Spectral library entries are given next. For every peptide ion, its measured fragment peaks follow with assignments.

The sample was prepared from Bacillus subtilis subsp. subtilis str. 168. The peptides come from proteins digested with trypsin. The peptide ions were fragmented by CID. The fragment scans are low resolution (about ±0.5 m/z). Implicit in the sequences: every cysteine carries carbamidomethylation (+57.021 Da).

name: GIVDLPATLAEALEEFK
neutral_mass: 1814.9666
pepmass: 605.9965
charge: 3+
peaks:
- mz: 369.3
  intensity: 12
- mz: 423.4
  intensity: 10
  label: "y3"
- mz: 440.8
  intensity: 10
  label: "b9++"
- mz: 476.3
  intensity: 15
  label: "b10++"
- mz: 490.5
  intensity: 25
- mz: 492.3
  intensity: 15
- mz: 498.2
  intensity: 26
  label: "b5"
- mz: 533.1
  intensity: 16
- mz: 547.2
  intensity: 35
- mz: 547.9
  intensity: 12
- mz: 549.2
  intensity: 10
- mz: 552.3
  intensity: 33
  label: "y4"
- mz: 559.2
  intensity: 11
- mz: 561.3
  intensity: 16
- mz: 562.5
  intensity: 9
- mz: 570.1
  intensity: 10
- mz: 576.4
  intensity: 17
- mz: 577.4
  intensity: 11
- mz: 578.3
  intensity: 10
- mz: 583.4
  intensity: 9
- mz: 587.3
  intensity: 51
- mz: 588.3
  intensity: 44
- mz: 589.3
  intensity: 15
- mz: 591.2
  intensity: 9
- mz: 596.4
  intensity: 29
- mz: 621.3
  intensity: 16
- mz: 622.3
  intensity: 11
- mz: 628.5
  intensity: 10
- mz: 629.5
  intensity: 11
- mz: 632.8
  intensity: 14
  label: "b13++"
- mz: 654.3
  intensity: 9
- mz: 659.9
  intensity: 36
  label: "y12++"
- mz: 661.3
  intensity: 12
- mz: 665.3
  intensity: 37
  label: "y5"
- mz: 677.3
  intensity: 10
- mz: 678.0
  intensity: 12
- mz: 716.1
  intensity: 16
- mz: 719.9
  intensity: 9
- mz: 720.5
  intensity: 15
- mz: 721.5
  intensity: 16
- mz: 725.5
  intensity: 12
- mz: 731.6
  intensity: 25
- mz: 736.4
  intensity: 24
  label: "y6"
- mz: 737.5
  intensity: 10
  label: "y6 iso1"
- mz: 741.8
  intensity: 10
- mz: 742.6
  intensity: 14
- mz: 749.8
  intensity: 36
- mz: 765.1
  intensity: 10
- mz: 767.6
  intensity: 11
  label: "b8"
- mz: 774.0
  intensity: 22
  label: "y14++"
- mz: 794.3
  intensity: 11
- mz: 802.1
  intensity: 79
- mz: 803.2
  intensity: 21
- mz: 814.4
  intensity: 10
- mz: 820.0
  intensity: 9
- mz: 823.5
  intensity: 100
  label: "y15++"
- mz: 830.4
  intensity: 9
- mz: 834.4
  intensity: 9
- mz: 835.5
  intensity: 17
  label: "b16++"
- mz: 838.8
  intensity: 14
- mz: 858.7
  intensity: 15
- mz: 865.5
  intensity: 21
  label: "y7"
- mz: 880.6
  intensity: 11
  label: "b9"
- mz: 936.6
  intensity: 11
  label: "y8"
Estimated confidence: 99%